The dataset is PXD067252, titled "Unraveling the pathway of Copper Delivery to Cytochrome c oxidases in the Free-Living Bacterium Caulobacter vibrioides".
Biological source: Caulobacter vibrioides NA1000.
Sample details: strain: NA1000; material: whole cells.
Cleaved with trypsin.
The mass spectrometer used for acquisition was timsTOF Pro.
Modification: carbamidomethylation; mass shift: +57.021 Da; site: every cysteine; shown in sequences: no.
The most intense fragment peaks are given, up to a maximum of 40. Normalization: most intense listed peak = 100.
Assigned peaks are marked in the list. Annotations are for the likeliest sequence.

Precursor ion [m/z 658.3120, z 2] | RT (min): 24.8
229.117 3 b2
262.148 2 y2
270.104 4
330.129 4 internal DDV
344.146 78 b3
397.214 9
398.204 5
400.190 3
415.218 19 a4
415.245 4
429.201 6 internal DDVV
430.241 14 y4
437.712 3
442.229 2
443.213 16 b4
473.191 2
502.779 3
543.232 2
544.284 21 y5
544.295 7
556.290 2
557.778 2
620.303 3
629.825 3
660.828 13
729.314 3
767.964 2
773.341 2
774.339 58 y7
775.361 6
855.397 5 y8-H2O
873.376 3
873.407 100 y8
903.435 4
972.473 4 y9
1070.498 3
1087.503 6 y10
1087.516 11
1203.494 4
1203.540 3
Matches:
1. LDDVVDDNPASR, probability 99%
PTMs: none
Molecular formula: C53H86N16O23
Calculated mass: 1314.6052 Da
Intensity explained: 76%
Bond coverage: 7 of 11
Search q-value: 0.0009
From protein: TonB-dependent receptor (CCNA_02910, A0A0H3CBS1)
Position in protein: 897-908
Organism: Caulobacter vibrioides
Residues whose order the peaks leave open: L1-D2, P9-A10, S11-R12